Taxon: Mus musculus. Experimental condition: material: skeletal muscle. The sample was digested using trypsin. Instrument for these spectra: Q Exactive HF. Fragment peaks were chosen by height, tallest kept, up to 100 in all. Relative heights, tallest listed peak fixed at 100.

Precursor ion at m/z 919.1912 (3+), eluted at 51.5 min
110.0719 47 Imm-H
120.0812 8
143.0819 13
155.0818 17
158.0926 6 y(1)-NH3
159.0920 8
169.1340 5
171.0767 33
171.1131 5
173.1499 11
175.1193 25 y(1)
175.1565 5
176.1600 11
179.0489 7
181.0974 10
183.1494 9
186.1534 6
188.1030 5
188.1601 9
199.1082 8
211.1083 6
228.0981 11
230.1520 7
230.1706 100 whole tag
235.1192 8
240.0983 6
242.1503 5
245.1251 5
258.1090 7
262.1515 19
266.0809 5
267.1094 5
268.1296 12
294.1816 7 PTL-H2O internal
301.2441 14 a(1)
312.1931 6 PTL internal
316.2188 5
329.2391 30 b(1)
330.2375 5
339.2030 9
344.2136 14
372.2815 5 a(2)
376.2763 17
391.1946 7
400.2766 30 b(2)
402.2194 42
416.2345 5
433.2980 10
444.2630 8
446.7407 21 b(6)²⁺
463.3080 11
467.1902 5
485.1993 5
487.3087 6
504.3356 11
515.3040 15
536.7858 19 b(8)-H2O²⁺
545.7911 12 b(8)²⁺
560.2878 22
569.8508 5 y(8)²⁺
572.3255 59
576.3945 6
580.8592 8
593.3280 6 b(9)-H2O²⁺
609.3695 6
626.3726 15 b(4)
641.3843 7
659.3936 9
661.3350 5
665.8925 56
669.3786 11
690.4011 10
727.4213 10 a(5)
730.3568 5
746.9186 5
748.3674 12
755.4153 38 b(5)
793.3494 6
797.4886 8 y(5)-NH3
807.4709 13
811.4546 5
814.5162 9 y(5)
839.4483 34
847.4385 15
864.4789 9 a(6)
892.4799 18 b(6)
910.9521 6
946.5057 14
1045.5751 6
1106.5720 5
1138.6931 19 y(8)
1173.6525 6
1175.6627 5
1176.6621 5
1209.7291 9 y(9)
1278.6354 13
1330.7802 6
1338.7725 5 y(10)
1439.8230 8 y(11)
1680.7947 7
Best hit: [+229.1629]-VAPEEHPTLLTEAPLNPK[+229.1629]ANR (0.99)
Explained intensity: 37%
Backbone bonds with an ion: 12 of 20
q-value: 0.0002
Observed mass: 2754.552 Da